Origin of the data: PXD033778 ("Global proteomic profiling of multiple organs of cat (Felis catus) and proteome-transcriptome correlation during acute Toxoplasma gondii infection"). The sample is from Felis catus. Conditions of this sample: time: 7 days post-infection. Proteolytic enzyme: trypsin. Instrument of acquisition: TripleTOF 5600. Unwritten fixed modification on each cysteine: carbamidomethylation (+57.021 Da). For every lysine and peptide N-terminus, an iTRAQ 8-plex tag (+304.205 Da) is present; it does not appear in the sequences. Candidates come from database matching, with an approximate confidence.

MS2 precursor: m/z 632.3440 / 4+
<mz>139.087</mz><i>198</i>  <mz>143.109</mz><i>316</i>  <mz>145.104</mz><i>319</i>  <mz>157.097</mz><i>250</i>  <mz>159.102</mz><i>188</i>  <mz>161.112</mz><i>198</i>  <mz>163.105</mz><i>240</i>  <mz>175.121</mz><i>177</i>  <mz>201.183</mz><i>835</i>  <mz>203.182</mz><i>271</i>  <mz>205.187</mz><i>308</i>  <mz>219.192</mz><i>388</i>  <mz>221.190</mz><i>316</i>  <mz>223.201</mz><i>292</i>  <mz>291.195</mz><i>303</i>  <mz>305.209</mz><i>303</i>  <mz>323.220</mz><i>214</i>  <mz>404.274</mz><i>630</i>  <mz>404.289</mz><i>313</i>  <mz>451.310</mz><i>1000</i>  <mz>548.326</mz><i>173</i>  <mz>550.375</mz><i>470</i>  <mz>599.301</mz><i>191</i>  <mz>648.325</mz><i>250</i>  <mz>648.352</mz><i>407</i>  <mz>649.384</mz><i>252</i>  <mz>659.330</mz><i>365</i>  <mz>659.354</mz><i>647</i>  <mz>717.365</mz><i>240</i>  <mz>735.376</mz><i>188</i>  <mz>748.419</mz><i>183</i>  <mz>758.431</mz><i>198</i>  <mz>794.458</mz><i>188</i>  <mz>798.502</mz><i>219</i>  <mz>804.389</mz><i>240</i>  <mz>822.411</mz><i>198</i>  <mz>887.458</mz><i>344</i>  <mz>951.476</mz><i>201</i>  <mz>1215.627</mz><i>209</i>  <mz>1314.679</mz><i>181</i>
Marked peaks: y1 at 451.310 | y4 at 798.502 | b1 at 404.274 | b3 at 648.352 | b4 at 735.376 | b5 at 822.411 | b6 at 951.476 | b4-H2O at 717.365 | b5-H2O at 804.389 | int DKT at 649.384 | cleaved tag at 305.209
Putative peptide: VEDSSEDKTEFTVK, almost certain
Modified residues: only the fixed ones; Formula: C89[13C]21H180N25[15N]3O38; Theoretical neutral mass: 2525.3629 Da; Share of listed intensity explained: 31%; Species: Felis catus; Order taken from the database: E2-D3, D7-E10, F11-V13